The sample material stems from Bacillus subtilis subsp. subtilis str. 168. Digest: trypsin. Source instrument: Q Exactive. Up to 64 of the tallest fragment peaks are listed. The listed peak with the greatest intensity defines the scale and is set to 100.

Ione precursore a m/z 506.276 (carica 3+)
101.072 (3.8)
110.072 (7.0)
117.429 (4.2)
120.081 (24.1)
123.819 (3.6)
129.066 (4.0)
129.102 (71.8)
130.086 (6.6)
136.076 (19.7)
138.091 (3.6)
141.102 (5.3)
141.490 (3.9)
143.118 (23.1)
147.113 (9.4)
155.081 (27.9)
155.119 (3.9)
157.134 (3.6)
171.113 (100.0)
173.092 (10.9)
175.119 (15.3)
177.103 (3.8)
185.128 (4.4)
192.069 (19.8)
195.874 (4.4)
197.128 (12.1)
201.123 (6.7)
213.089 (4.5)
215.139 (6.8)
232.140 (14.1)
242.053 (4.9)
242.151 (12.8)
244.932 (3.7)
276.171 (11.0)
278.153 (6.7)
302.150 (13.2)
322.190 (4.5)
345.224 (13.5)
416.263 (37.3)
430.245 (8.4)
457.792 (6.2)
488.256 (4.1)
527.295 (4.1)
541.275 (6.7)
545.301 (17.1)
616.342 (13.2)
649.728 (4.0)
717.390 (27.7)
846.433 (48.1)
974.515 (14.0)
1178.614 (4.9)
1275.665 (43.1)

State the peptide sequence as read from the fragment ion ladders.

Precursor neutral mass is 1515.806 Da (m/z 506.276, charge state 3+).

Beginning at water plus a proton (19.018), read the y ions from the C-terminus:
y1 175.119: +156.101 = R
y2 232.140: +57.021 = G
y3 345.224: +113.084 = L/I
y4 416.263: +71.039 = A
y5 545.301: +129.038 = E
y6 616.342: +71.041 = A
y7 717.390: +101.048 = T
y8 846.433: +129.043 = E
y9 974.515: +128.082 = K
y11 1178.614: +204.099 = maybe F + G; order not shown
y12 1275.665: +97.051 = P
From the last y ion to the intact peptide (MH+): 241.15 = maybe L/I + Q; order not shown

The b-ion series, read from the N-terminus, with a start of 1.007 (one proton):
b2 171.113: +170.106 = maybe A + V, or G + L/I; order not shown
b3 242.151: +71.038 = A

Together the steps give [170.106 Da]AP[204.099 Da]KETAEALGR, with each open stretch written as its mass. L stands for leucine or isoleucine, which have the same mass.

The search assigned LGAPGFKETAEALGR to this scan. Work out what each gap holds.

- LG: calculated 170.106, observed 170.106
- GF: calculated 204.090, observed 204.099
The whole peptide comes to 1515.805 Da, against 1515.806 measured.

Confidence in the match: 99%
Labelled peaks: b2 171.113, y8 846.433, y12 1275.665, y4 416.263, internal-PG 155.081, y7 717.390, imm F 120.081, a2 143.118, y5 545.301, y1 175.119, y2 232.140, y9 974.515, y3 345.224, internal-PGF 302.150, y6 616.342, b3 242.151, internal-FK 276.171, internal-TA 173.092, internal-PGFK 430.245, y11 1178.614, internal-AL 185.128, y5-H2O 527.295, internal-GA 129.066, internal-GA-CO 101.072, internal-AL-CO 157.134